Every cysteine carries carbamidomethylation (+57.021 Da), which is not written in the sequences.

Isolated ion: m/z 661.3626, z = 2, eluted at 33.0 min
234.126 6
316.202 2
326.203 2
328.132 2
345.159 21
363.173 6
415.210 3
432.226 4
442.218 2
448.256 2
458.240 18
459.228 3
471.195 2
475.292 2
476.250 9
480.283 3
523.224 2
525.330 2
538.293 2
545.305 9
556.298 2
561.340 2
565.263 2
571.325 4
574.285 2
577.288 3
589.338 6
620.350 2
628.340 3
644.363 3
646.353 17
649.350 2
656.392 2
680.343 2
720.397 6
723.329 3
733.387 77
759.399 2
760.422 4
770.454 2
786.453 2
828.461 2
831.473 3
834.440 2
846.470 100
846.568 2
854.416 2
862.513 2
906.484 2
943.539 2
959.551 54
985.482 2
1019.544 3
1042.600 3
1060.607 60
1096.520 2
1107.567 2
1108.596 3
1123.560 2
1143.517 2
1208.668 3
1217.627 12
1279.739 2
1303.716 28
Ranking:
1) NFTIISTLAGER | very high
Mods: none | Formula: C58H96N16O19 | Calculated mass: 1320.7038 Da | Precursor mass error: +5.2 ppm | Share of listed intensity explained: 76% | Cleavages seen: 7 of 11 | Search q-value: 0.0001 | Source protein: Long-chain-fatty-acid--CoA ligase (AM587_10008701, W2IPW8) | Protein positions: 258-269 | Protein's organism: Phytophthora nicotianae | Stretches of unproven order: N1-F2, A9-R12
Peak labels:
234.126,a2
345.159,b3-H2O
363.173,b3
432.226,y4
448.256,a4
458.240,b4-H2O
459.228,b4-NH3
475.292,internal-FTII
476.250,b4
480.283,y9^2
545.305,y5
561.340,a5
571.325,b5-H2O
589.338,b5
628.340,y6-H2O
646.353,y6
733.387,y7
759.399,b7-H2O
828.461,y8-H2O
846.470,y8
943.539,b9-H2O
959.551,y9
1042.600,y10-H2O
1060.607,y10

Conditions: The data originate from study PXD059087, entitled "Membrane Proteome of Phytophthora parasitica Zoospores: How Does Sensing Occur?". The sample analysed here came from Phytophthora nicotianae. Conditions of this sample: material: zoospore flagella membrane fraction; time: zoospore stage; medium: V8 liquid medium, then 2% water agar for 7 days, zoospores released in water; extract: membrane-enriched (Mem-PER), SDS-PAGE gel band in-gel tryptic digest. The digest was prepared with trypsin. What were the spectra measured on? timsTOF Pro.